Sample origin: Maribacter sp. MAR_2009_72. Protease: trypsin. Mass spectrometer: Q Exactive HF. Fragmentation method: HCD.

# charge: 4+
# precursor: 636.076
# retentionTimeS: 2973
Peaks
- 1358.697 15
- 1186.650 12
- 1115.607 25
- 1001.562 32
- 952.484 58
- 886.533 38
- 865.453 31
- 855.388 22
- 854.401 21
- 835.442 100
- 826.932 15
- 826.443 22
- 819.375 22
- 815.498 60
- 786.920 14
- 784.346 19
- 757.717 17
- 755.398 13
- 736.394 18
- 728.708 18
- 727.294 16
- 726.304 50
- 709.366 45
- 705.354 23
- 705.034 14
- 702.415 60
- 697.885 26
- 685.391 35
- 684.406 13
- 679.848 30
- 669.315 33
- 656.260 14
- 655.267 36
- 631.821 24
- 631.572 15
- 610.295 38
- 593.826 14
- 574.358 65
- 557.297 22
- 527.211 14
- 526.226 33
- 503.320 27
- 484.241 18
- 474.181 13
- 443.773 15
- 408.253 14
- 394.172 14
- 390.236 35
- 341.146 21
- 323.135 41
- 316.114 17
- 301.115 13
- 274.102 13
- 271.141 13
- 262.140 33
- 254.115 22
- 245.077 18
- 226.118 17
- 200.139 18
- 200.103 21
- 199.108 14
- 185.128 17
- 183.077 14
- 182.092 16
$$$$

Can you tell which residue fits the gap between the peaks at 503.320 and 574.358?
Observed difference: 71.038. Matching residue: alanine (A). Residue mass: 71.037.

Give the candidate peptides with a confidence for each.
* QAASADEAKPTLGDANDALQALKDK: confident, 99%

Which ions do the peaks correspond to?
mz,ion
835.442,y16++
574.358,y5
702.415,y6
815.498,y7
726.304,b8-H2O
886.533,y8
655.267,b7-H2O
685.391,y6-NH3
390.236,y3
262.140,y2
526.226,b6-H2O
669.315,b14-H2O++
1001.562,y9
679.848,y13++
503.320,y4
1115.607,y10
631.821,precursor-NH3++++
819.375,b17-H2O++
855.388,b9-NH3
826.443,y16-H2O++
557.297,y16+++
254.115,b3-NH3
854.401,b9-H2O
200.103,b2
341.146,b4-NH3
245.077,internal-DE
484.241,internal-PTLGD
200.139,internal-AK
728.708,y21+++
736.394,y14++
316.114,internal-ADE
757.717,y22+++
185.128,internal-AL
182.092,b2-H2O
727.294,b8-NH3
826.932,y16-NH3++
1358.697,y13
631.572,precursor-H2O++++
443.773,y8++
183.077,b2-NH3
593.826,y11++
705.034,y20+++
656.260,b7-NH3
786.920,y15++
527.211,b6-NH3
408.253,y7++
199.108,internal-PT
271.141,b3
274.102,internal-SAD
684.406,y6-H2O
301.115,internal-DAN
1186.650,y11
Another precursor seems to contribute: FGISGVVGTNYR (2+), giving y5 610.295, y6 709.366, y8 865.453, y9 952.484